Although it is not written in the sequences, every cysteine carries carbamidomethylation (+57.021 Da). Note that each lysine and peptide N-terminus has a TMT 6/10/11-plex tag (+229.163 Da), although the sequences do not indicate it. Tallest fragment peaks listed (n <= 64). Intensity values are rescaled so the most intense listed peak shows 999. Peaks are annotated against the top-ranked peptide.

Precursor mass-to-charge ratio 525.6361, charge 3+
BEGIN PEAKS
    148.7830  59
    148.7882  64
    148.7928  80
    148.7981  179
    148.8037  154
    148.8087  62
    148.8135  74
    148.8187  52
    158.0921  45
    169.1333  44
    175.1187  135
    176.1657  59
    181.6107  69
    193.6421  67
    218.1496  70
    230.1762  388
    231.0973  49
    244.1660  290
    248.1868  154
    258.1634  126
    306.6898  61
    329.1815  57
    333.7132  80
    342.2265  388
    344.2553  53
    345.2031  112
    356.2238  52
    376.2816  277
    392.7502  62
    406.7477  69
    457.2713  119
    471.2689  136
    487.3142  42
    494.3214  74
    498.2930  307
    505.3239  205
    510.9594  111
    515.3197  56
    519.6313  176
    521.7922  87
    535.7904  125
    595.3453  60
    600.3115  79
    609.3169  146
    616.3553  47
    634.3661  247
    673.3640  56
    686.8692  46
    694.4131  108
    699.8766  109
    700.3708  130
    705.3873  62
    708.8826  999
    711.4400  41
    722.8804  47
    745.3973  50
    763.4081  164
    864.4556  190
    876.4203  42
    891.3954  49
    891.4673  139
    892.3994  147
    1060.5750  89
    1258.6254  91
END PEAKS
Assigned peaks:
376.2816,y1+ +K
505.3239,y2+ +E
634.3661,y3+ +E
763.4081,y4+ +E
864.4556,y5+ +T
1060.5750,y7+ +PV
193.6421,b1++ +R
515.3197,b2+ +E
258.1634,b2++
306.6898,b3++ +P
711.4400,b4+ +V
356.2238,b4++
406.7477,b5++ +T
471.2689,b6++ +E
535.7904,b7++ +E
600.3115,b8++ +E
487.3142,y2-H2O+
616.3553,y3-H2O+
745.3973,y4-H2O+
521.7922,y7-H2O++
498.2930,b2-NH3+
595.3453,b3-NH3+
694.4131,b4-NH3+
519.6313,parent-H2O+++
Peptide: REPVTEEEK, probability 0.99
Matched intensity: 36%; Backbone bonds with an ion: 8 of 8; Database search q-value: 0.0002

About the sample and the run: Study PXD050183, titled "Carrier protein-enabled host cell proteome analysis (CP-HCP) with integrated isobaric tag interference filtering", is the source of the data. The sample was prepared from Escherichia coli. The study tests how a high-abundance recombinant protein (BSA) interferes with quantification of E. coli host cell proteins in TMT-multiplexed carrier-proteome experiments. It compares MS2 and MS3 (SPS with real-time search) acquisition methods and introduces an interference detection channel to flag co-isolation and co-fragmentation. DH5-alpha E. coli grown in LB, lysed, trypsin-digested, TMT-labelled and multiplexed with varying carrier proteome and BSA; analysed on Orbitrap Fusion by data-dependent MS2 or SPS-MS3 with real-time search. Experimental condition: strain: DH5-alpha; material: cell lysate digest; medium: LB broth. Proteolytic enzyme: trypsin. Fragmentation by HCD; spectra measured on Orbitrap Fusion.